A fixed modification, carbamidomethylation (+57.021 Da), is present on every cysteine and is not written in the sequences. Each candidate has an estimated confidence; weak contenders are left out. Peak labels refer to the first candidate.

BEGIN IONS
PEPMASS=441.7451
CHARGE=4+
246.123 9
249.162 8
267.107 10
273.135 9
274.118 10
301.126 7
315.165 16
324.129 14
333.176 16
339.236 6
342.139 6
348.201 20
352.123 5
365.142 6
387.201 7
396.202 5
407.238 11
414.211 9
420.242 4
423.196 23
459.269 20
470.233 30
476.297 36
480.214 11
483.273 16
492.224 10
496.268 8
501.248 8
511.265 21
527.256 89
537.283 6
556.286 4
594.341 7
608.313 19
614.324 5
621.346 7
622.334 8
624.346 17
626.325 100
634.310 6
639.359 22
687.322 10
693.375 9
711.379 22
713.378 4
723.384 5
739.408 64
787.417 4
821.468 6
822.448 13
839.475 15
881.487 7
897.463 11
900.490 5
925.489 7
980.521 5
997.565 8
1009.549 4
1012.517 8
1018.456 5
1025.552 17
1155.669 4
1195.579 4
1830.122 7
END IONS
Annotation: 333.176: y3 | 470.233: y4 | 527.256: y5 | 626.325: y6 | 739.408: y7 | 925.489: y8 | 1012.517: y9 | 339.236: b3 | 476.297: b4 | 639.359: b5 | 839.475: b7 | 420.242: b7(2+) | 1025.552: b8 | 315.165: y3-H2O | 608.313: y6-H2O | 459.269: b4-NH3 | 621.346: b5-H2O | 622.334: b5-NH3 | 821.468: b7-H2O | 822.448: b7-NH3 | 997.565: a8 | 246.123: int SW-CO | 267.107: int HE | 273.135: int HY-CO | 274.118: int SW | 301.126: int HY | 324.129: int GHE | 348.201: int PLH | 387.201: int ISW | 407.238: int LVGH | 414.211: int LHY | 423.196: int VGHE | 501.248: int HYIS | 511.265: int PLHY | 624.346: int PLHYI | 711.379: int PLHYIS
Interpretation: KPLHYISWLVGHEGK (99%)
Mass error: -0.3 ppm | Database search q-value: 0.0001 | Organism: Mus musculus | Neutral mass: 1762.951 Da | Termini: one end was not made by the enzyme | Order taken from the database: K1-L3, E13-K15

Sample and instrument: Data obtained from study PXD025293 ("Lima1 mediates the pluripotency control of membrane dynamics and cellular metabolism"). The biological source of the sample is Mus musculus. The sample: treatment: proximity-dependent biotinylation of Lima1 interactors; extract: anti-biotin antibody enrichment of biotinylated peptides. The digesting enzyme was trypsin. The instrument in this experiment was timsTOF Pro. Multiply charged fragments may be listed at their singly charged m/z, since the data were charge-deconvoluted.